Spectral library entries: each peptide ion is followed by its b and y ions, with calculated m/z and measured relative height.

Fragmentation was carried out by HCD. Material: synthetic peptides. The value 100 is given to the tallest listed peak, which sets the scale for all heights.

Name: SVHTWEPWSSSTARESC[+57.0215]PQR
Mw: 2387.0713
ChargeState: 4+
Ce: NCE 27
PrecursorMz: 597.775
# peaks
175.119, 1 "y1"
306.150, 1 "b5 2+"
324.167, 2 "b3"
370.672, 3 "b6 2+"
400.230, 2 "y3"
419.198, 9 "b7 2+"
425.214, 8 "b4"
466.722, 1 "y7 2+"
502.241, 4 "y8 2+"
512.238, 4 "b8 2+"
538.255, 2 "b14 3+"
550.255, 30 "y14 3+"
552.764, 9 "y9 2+"
555.754, 3 "b9 2+"
560.261, 1 "y4"
596.280, 20 "y10 2+"
611.294, 6 "b5"
639.796, 36 "y11 2+"
647.293, 1 "y5"
683.312, 100 "y12 2+"
740.336, 24 "b6"
776.336, 19 "y6"
776.352, 19 "y13 2+"
806.879, 2 "b14 2+"
824.878, 16 "y14 2+"
837.389, 9 "b7"

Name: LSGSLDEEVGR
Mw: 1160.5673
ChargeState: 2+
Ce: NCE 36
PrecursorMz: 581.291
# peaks
175.119, 10 "y1"
201.123, 38 "b2"
232.140, 19 "y2"
258.145, 4 "b3"
331.209, 26 "y3"
345.177, 8 "b4"
352.664, 1 "y6 2+"
409.206, 2 "y7 2+"
452.722, 1 "y8 2+"
458.261, 1 "b5"
460.251, 26 "y4"
573.288, 1 "b6"
589.294, 70 "y5"
704.321, 100 "y6"
817.405, 43 "y7"
904.437, 25 "y8"
961.458, 97 "y9"
1048.491, 87 "y10"

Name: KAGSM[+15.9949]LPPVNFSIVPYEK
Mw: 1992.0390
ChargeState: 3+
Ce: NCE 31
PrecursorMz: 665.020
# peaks
147.113, 25 "y1"
200.139, 7 "b2"
276.155, 11 "y2"
302.660, 6 "b6 2+"
351.186, 42 "b7 2+"
399.713, 16 "b8 2+"
491.228, 7 "b5"
506.268, 13 "b10 2+"
536.271, 100 "y4"
579.802, 12 "b11 2+"
604.312, 63 "b6"
635.340, 31 "y5"
695.374, 9 "y12 2+"
701.365, 10 "b7"
748.424, 18 "y6"
798.418, 39 "b8"
835.456, 42 "y7"
897.486, 29 "b9"
982.524, 16 "y8"
1011.529, 18 "b10"
1096.567, 18 "y9"

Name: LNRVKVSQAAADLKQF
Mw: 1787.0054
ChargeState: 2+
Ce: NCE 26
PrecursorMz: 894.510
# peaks
294.145, 11 "y2"
384.235, 4 "b3"
422.240, 15 "y3"
535.324, 23 "y4"
611.399, 7 "b5"
627.352, 21 "b12 2+"
650.351, 7 "y5"
683.894, 17 "b13 2+"
710.467, 11 "b6"
721.388, 5 "y6"
747.941, 78 "b14 2+"
780.946, 4 "y14 2+"
811.970, 100 "b15 2+"
863.462, 5 "y8"
996.595, 6 "b9"
1067.632, 11 "b10"
1078.553, 5 "y10"
1138.669, 7 "b11"
1253.696, 32 "b12"
1366.780, 13 "b13"
1494.875, 11 "b14"

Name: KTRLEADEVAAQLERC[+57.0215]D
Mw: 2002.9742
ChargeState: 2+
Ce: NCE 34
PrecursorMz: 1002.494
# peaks
134.045, 1 "y1"
230.150, 3 "b2"
294.075, 23 "y2"
386.251, 23 "b3"
450.177, 36 "y3"
472.246, 3 "b8 2+"
499.335, 4 "b4"
521.780, 5 "b9 2+"
557.299, 7 "b10 2+"
579.219, 8 "y4"
592.817, 7 "b11 2+"
628.378, 27 "b5"
656.846, 9 "b12 2+"
692.303, 10 "y5"
699.415, 13 "b6"
713.388, 3 "b13 2+"
814.442, 100 "b7"
820.362, 9 "y6"
855.960, 33 "b15 2+"
887.923, 16 "y15 2+"
891.399, 14 "y7"
935.976, 15 "b16 2+"
938.447, 14 "y16 2+"
943.484, 24 "b8"
962.436, 22 "y8"
1042.553, 10 "b9"
1061.504, 25 "y9"
1113.590, 10 "b10"
1184.627, 13 "b11"
1190.547, 66 "y10"
1305.574, 8 "y11"
1312.686, 9 "b12"
1376.611, 16 "y12"
1505.654, 3 "y13"
1554.812, 3 "b14"

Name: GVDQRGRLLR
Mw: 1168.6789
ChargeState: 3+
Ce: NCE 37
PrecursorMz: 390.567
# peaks
157.097, 20 "b2"
175.119, 100 "y1"
279.198, 7 "y4 2+"
288.203, 27 "y2"
307.708, 40 "y5 2+"
385.207, 15 "b7 2+"
401.287, 41 "y3"
449.788, 13 "y7 2+"
498.291, 7 "b9 2+"
507.302, 16 "y8 2+"
614.410, 5 "y5"

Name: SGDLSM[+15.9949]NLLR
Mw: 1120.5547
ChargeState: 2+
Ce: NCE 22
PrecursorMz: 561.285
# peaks
145.061, 11 "b2"
175.119, 39 "y1"
260.088, 100 "b3"
288.203, 35 "y2"
331.686, 1 "y5 2+"
373.172, 37 "b4"
375.202, 7 "y6 2+"
401.287, 9 "y3"
431.744, 30 "y7 2+"
460.204, 13 "b5"
489.258, 29 "y8 2+"
515.330, 21 "y4"
517.769, 12 "y9 2+"
607.239, 4 "b6"
662.365, 26 "y5"
721.282, 2 "b7"
749.397, 95 "y6"
834.366, 7 "b8"
862.482, 16 "y7"
947.450, 7 "b9"
977.508, 6 "y8"
1034.530, 1 "y9"

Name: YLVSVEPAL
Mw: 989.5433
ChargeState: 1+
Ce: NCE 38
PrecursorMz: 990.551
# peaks
132.102, 9 "y1"
203.139, 20 "y2"
277.155, 100 "b2"
300.192, 39 "y3"
376.223, 7 "b3"
463.255, 7 "b4"

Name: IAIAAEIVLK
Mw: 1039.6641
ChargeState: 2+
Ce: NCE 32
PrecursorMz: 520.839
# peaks
147.113, 7 "y1"
185.128, 80 "b2"
260.197, 12 "y2"
298.213, 12 "b3"
359.265, 15 "y3"
369.250, 3 "b4"
372.237, 1 "y7 2+"
428.779, 5 "y8 2+"
472.349, 11 "y4"
569.329, 5 "b6"
601.392, 11 "y5"
672.429, 52 "y6"
682.413, 1 "b7"
743.466, 100 "y7"
781.482, 2 "b8"
856.550, 67 "y8"
927.587, 37 "y9"

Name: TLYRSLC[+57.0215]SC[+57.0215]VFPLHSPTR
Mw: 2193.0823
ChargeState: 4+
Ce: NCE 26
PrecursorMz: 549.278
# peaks
175.119, 1 "y1"
215.139, 12 "b2"
299.159, 4 "y5 2+"
311.171, 1 "b5 2+"
318.843, 1 "y8 3+"
355.701, 1 "y6 2+"
367.713, 1 "b6 2+"
373.219, 2 "y3"
404.227, 11 "y7 2+"
405.210, 1 "y10 3+"
434.220, 1 "y11 3+"
447.729, 2 "b7 2+"
460.251, 6 "y4"
477.761, 12 "y8 2+"
487.564, 2 "y12 3+"
527.296, 5 "y9 2+"
571.260, 1 "b9 2+"
597.310, 5 "y5"
606.303, 5 "y15 3+"
607.311, 6 "y10 2+"
620.794, 1 "b10 2+"
621.336, 2 "b5"
650.827, 16 "y11 2+"
660.657, 100 "y16 3+"
694.328, 5 "b11 2+"
698.352, 9 "y17 3+"
710.394, 2 "y6"
730.842, 7 "y12 2+"
734.420, 4 "b6"
742.855, 17 "b12 2+"
807.447, 12 "y7"
894.450, 2 "b7"
954.516, 3 "y8"
981.482, 1 "b8"
1053.584, 1 "y9"

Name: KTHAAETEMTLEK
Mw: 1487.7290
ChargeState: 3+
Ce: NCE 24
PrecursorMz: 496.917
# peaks
147.113, 17 "y1"
219.627, 3 "b4 2+"
255.145, 21 "b5 2+"
276.155, 13 "y2"
319.666, 50 "b6 2+"
367.209, 12 "b3"
370.190, 35 "b7 2+"
389.239, 15 "y3"
426.213, 35 "y7 2+"
434.712, 47 "b8 2+"
438.246, 11 "b4"
490.287, 52 "y4"
500.232, 13 "b9 2+"
509.283, 12 "b5"
526.252, 3 "y9 2+"
550.756, 14 "b10 2+"
607.298, 6 "b11 2+"
621.328, 100 "y5"
638.326, 22 "b6"
671.819, 13 "b12 2+"
680.824, 9 "y12 2+"
739.373, 8 "b7"
750.370, 52 "y6"
851.418, 53 "y7"
868.416, 16 "b8"
980.461, 24 "y8"
1051.498, 7 "y9"
1100.504, 2 "b10"

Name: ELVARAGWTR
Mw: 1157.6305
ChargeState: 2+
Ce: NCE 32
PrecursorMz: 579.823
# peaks
175.119, 90 "y1"
243.134, 73 "b2"
276.167, 8 "y2"
342.202, 14 "b3"
373.706, 5 "y6 2+"
409.225, 11 "y7 2+"
413.239, 3 "b4"
458.759, 13 "y8 2+"
462.246, 5 "y3"
515.301, 100 "y9 2+"
519.267, 28 "y4"
569.341, 19 "b5"
590.305, 67 "y5"
640.378, 3 "b6"
697.399, 8 "b7"
746.406, 2 "y6"
817.443, 3 "y7"
883.478, 16 "b8"
916.511, 2 "y8"
984.526, 25 "b9"

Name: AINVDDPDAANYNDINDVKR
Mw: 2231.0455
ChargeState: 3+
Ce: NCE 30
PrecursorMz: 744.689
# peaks
175.119, 31 "y1"
185.128, 62 "b2"
299.171, 100 "b3"
303.214, 14 "y2"
398.240, 9 "b4"
402.282, 19 "y3"
631.352, 19 "y5"
661.328, 13 "y11 2+"
696.847, 13 "y12 2+"
744.436, 15 "y6"
802.887, 75 "y14 2+"
859.463, 21 "y7"
860.400, 16 "y15 2+"
917.914, 28 "y16 2+"
973.506, 28 "y8"
1136.569, 23 "y9"
1250.612, 26 "y10"
1321.650, 12 "y11"
1392.687, 19 "y12"